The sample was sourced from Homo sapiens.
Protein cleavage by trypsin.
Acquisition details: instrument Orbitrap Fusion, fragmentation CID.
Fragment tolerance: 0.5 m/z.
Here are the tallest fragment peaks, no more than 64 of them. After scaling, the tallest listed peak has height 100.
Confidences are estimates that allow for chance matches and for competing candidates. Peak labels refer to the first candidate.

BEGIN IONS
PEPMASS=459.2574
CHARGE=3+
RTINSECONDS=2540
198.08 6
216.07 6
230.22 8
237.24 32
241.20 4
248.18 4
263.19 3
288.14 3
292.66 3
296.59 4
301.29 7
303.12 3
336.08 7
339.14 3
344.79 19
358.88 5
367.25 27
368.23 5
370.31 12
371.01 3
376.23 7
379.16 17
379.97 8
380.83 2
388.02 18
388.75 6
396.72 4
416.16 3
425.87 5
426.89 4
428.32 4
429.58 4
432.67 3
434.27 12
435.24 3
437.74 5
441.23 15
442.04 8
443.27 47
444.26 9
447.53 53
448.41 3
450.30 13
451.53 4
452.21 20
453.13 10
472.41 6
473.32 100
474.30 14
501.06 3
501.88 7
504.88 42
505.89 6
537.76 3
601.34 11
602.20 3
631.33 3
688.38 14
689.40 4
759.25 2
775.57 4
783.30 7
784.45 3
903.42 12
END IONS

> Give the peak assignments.
y1 +K[+229.1629]	376.23
y2 +P	473.32
y2++	237.24
b6	903.42
b6++	452.21
b6-H2O++	443.27
b4++ or y4++	344.79
b5-H2O++ or y5-H2O++	379.16
b5++ or y5++	388.02
y3 or b3	601.34
y4 or b4	688.38
y2 13C	474.30

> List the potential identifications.
[+229.1629]-QNESSQPK[+229.1629], 99%

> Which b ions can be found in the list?
b6.

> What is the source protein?
Proliferation marker protein Ki-67 (MKI67, P46013), residues 3161 to 3168.

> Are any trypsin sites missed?
No, none.

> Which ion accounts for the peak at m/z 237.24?
m/z: 237.24 | Ion: y2++ | Description: the last 2 residues (PK), charge 2+